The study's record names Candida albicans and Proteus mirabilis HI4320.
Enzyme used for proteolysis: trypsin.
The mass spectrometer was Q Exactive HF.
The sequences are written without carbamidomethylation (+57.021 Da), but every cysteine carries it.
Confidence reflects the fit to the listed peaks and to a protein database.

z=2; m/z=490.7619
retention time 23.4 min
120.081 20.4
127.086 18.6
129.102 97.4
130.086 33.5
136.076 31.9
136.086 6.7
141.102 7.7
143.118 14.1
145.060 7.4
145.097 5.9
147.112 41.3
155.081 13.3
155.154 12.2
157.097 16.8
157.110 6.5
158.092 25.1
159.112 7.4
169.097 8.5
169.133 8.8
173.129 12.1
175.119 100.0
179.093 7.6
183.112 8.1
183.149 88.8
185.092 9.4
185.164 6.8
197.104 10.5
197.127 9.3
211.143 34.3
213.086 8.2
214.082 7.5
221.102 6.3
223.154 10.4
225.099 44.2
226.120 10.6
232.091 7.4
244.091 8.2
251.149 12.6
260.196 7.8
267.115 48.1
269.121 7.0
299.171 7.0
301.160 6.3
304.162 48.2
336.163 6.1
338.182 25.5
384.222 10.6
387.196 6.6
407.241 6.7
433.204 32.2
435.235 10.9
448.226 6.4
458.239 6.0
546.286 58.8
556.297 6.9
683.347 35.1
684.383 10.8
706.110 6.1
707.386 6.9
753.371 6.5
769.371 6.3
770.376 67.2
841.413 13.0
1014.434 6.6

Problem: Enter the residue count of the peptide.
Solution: 8 amino acid residues.

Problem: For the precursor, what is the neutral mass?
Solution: Neutral mass = 2 × (m/z − 1.00728) = 979.509 Da.

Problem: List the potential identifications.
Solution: [Delta:H(2)C(2)]-LASHIEER
Estimated confidence: 90%
Other candidates: -

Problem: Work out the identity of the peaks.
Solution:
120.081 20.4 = unassigned
127.086 18.6 = unassigned
129.102 97.4 = unassigned
130.086 33.5 = unassigned
136.076 31.9 = unassigned
136.086 6.7 = unassigned
141.102 7.7 = unassigned
143.118 14.1 = unassigned
145.060 7.4 = unassigned
145.097 5.9 = unassigned
147.112 41.3 = unassigned
155.081 13.3 = unassigned
155.154 12.2 = unassigned
157.097 16.8 = unassigned
157.110 6.5 = y1-H2O
158.092 25.1 = y1-NH3
159.112 7.4 = unassigned
169.097 8.5 = unassigned
169.133 8.8 = unassigned
173.129 12.1 = unassigned
175.119 100.0 = y1
179.093 7.6 = unassigned
183.112 8.1 = unassigned
183.149 88.8 = a2
185.092 9.4 = unassigned
185.164 6.8 = unassigned
197.104 10.5 = SH-CO internal
197.127 9.3 = unassigned
211.143 34.3 = b2
213.086 8.2 = unassigned
214.082 7.5 = unassigned
221.102 6.3 = unassigned
223.154 10.4 = HI-CO internal
225.099 44.2 = SH internal
226.120 10.6 = unassigned
232.091 7.4 = unassigned
244.091 8.2 = unassigned
251.149 12.6 = HI internal
260.196 7.8 = unassigned
267.115 48.1 = unassigned
269.121 7.0 = unassigned
299.171 7.0 = unassigned
301.160 6.3 = unassigned
304.162 48.2 = y2
336.163 6.1 = unassigned
338.182 25.5 = SHI internal
384.222 10.6 = unassigned
387.196 6.6 = unassigned
407.241 6.7 = a4
433.204 32.2 = y3
435.235 10.9 = b4
448.226 6.4 = unassigned
458.239 6.0 = unassigned
546.286 58.8 = y4
556.297 6.9 = unassigned
683.347 35.1 = y5
684.383 10.8 = unassigned
706.110 6.1 = unassigned
707.386 6.9 = unassigned
753.371 6.5 = unassigned
769.371 6.3 = unassigned
770.376 67.2 = y6
841.413 13.0 = y7
1014.434 6.6 = unassigned

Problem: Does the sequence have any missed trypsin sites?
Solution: No site was missed.

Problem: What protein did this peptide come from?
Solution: Uracil phosphoribosyltransferase (upp, B4EY88, Proteus mirabilis), residues 117 to 124.

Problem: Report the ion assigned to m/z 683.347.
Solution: m/z 683.347 is labelled y5, which refers to the last 5 residues (HIEER), charge 1+.